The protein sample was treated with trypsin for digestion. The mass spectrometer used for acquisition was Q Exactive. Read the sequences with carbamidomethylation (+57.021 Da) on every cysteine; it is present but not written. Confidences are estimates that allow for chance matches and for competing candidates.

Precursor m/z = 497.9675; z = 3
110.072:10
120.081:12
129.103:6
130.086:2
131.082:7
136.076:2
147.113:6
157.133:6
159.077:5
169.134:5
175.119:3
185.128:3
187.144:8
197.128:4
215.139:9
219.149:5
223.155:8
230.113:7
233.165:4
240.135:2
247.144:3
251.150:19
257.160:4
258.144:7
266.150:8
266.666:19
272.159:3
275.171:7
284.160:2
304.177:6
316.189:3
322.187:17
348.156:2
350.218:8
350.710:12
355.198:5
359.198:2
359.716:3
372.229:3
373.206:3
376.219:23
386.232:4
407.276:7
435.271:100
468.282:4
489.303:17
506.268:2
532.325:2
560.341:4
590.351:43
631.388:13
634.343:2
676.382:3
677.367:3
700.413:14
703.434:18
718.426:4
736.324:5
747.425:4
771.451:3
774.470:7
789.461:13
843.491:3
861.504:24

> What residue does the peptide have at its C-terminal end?
Lysine (K).

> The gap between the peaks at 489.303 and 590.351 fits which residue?
Peak-to-peak difference 101.048; matches threonine (T), residue mass 101.048.

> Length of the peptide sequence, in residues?
14 residues in total.

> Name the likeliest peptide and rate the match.
HIAIPVSAITITQK
Assignment confidence: secure

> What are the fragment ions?
147.113 [y1], 275.171 [y2], 376.219 [y3], 489.303 [y4], 590.351 [y5], 703.434 [y6], 774.470 [y7], 861.504 [y8], 251.150 [b2], 322.187 [b3], 435.271 [b4], 532.325 [b5], 266.666 [b5^2], 631.388 [b6], 718.426 [b7], 359.716 [b7^2], 789.461 [b8], 129.103 [y1-H2O], 130.086 [y1-NH3], 257.160 [y2-H2O], 258.144 [y2-NH3], 843.491 [y8-H2O], 304.177 [b3-H2O], 700.413 [b7-H2O], 350.710 [b7-H2O^2], 771.451 [b8-H2O], 386.232 [b8-H2O^2], 223.155 [a2], 407.276 [a4], 131.082 [internal-SA-CO], 157.133 [internal-IA-CO], 159.077 [internal-SA], 169.134 [internal-PV-CO], 185.128 [internal-IA], 187.144 [internal-IT-CO], 197.128 [internal-PV], 215.139 [internal-IT], 230.113 [internal-TQ], 266.150 [internal-PVS-H2O], 272.159 [internal-SAI], 284.160 [internal-PVS], 316.189 [internal-TIT], 355.198 [internal-PVSA], 373.206 [internal-SAIT], 468.282 [internal-PVSAI], 110.072 [Imm-H]